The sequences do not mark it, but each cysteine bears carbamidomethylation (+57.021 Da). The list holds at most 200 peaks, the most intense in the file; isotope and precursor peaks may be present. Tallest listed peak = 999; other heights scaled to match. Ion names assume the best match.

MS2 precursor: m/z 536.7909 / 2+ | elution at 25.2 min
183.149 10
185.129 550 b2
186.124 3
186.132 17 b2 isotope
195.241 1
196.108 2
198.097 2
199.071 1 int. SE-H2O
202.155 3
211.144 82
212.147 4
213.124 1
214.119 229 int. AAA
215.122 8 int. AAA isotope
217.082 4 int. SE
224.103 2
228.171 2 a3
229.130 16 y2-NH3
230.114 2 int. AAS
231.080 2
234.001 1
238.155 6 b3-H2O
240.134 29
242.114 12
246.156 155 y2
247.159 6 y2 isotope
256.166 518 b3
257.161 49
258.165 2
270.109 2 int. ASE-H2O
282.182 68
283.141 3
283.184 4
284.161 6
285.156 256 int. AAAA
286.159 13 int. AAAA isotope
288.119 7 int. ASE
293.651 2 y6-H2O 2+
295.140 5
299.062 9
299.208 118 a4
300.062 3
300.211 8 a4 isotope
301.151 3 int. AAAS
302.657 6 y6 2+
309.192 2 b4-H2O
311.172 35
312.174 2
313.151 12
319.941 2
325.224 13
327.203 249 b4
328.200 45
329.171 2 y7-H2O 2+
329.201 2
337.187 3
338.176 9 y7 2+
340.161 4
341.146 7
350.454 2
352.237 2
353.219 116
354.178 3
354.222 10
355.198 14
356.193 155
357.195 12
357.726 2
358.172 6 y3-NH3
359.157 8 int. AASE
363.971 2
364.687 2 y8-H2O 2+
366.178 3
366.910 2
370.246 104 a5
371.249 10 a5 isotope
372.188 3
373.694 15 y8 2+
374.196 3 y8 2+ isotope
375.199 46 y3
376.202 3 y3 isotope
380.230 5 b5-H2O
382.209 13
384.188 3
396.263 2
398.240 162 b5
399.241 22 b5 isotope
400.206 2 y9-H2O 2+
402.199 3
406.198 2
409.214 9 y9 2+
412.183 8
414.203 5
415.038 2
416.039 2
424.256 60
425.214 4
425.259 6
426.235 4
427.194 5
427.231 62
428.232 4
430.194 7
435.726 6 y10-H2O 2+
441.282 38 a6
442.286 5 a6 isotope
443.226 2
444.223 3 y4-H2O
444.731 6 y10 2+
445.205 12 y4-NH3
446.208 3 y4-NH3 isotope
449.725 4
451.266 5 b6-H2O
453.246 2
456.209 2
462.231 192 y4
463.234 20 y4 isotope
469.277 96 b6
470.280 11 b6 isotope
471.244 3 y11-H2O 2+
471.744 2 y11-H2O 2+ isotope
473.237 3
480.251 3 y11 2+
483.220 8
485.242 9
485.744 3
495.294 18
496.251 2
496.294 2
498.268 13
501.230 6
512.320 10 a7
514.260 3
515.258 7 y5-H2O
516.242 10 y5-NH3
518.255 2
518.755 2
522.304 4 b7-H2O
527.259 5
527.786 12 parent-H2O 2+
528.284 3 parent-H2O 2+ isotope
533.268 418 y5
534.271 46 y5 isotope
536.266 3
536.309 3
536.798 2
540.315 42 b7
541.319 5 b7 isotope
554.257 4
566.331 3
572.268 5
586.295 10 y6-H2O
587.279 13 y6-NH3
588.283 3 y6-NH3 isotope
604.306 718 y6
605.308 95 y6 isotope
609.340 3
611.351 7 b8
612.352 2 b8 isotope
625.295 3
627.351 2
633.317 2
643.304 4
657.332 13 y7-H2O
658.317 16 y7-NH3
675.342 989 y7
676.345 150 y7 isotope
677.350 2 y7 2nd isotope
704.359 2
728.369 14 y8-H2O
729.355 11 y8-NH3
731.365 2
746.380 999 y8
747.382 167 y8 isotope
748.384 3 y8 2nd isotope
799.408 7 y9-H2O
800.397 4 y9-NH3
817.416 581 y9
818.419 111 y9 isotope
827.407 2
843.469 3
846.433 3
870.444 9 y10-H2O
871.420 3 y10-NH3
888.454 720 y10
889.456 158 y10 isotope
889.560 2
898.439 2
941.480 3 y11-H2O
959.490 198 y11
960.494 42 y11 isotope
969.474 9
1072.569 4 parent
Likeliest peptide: LAAAAAAASEAR (0.99)
Chemical formula: C44H77N15O16; Share of listed intensity explained: 89%; Bonds covered: 10 of 11; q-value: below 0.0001; Protein: NADH-ubiquinone oxidoreductase-like protein (CTHT_0009140, G0S086); Protein positions: 136-147; Measured neutral mass: 1071.567 Da

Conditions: The sample material stems from Thermochaetoides thermophila. The enzyme used for digestion was trypsin. The peptide ions were fragmented by HCD; the mass spectrometer was Orbitrap Fusion Lumos.